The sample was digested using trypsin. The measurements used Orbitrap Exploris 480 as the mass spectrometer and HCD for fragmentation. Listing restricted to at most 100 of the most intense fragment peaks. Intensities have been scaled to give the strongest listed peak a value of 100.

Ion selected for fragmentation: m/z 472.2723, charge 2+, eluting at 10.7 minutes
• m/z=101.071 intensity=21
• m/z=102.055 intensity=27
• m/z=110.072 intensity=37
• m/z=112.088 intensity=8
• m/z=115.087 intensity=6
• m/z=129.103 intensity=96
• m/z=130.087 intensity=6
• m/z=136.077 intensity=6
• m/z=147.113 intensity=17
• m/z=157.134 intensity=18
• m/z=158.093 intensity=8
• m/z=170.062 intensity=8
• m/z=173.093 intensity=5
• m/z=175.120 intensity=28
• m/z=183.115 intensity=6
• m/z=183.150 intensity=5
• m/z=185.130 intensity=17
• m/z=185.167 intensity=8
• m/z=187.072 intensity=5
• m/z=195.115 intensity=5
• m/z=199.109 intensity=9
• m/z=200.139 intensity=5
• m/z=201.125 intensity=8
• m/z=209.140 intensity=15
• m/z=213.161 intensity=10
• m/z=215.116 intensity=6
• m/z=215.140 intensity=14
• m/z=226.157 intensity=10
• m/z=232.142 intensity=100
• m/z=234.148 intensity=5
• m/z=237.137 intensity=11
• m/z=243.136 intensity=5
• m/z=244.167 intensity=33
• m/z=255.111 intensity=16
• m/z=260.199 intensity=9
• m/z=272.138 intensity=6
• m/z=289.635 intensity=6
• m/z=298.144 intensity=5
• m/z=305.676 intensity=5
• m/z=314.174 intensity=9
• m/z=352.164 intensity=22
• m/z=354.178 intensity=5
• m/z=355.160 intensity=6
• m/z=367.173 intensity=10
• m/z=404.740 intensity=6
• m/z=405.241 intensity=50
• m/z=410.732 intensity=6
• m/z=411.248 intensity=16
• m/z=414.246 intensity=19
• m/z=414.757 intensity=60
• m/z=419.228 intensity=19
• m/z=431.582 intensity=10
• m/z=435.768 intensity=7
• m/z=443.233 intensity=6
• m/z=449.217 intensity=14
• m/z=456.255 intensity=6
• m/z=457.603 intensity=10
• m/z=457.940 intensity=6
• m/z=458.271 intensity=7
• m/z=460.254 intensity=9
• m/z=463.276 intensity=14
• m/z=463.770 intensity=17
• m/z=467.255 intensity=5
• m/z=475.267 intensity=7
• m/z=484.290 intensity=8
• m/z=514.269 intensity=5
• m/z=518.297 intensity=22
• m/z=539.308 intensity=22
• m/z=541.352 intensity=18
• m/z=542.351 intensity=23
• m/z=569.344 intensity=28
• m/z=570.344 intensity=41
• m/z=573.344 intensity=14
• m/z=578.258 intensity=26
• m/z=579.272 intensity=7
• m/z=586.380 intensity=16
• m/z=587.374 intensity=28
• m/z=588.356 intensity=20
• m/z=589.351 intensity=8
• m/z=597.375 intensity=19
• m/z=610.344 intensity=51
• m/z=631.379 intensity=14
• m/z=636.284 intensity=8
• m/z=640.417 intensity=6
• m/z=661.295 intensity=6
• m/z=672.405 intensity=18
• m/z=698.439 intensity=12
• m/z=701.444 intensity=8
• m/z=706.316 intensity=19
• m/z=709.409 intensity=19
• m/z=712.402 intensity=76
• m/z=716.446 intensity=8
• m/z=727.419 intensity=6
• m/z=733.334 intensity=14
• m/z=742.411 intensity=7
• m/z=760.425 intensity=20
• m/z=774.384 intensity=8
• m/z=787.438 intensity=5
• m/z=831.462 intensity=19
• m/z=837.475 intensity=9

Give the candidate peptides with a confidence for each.
DRVLLDGR [99%]

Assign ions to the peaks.
y1 (175.120); y2 (232.142); y4 (460.254); y5 (573.344); y6 (672.405); y7^2 (414.757); b2 (272.138); b4 (484.290); b5 (597.375); b6 (712.402); y1-NH3 (158.093); y2-NH3 (215.116); b2-NH3 (255.111); b3-NH3 (354.178); R-NH3 immonium (112.088)
Probable second peptide in the scan: HVDPEQVAQHVR (3+), giving b2 (237.137); b3 (352.164); y3 (411.248); b4 (449.217); y4 (539.308); b5 (578.258); y5 (610.344); b6 (706.316); y6 (709.409); y7 (837.475)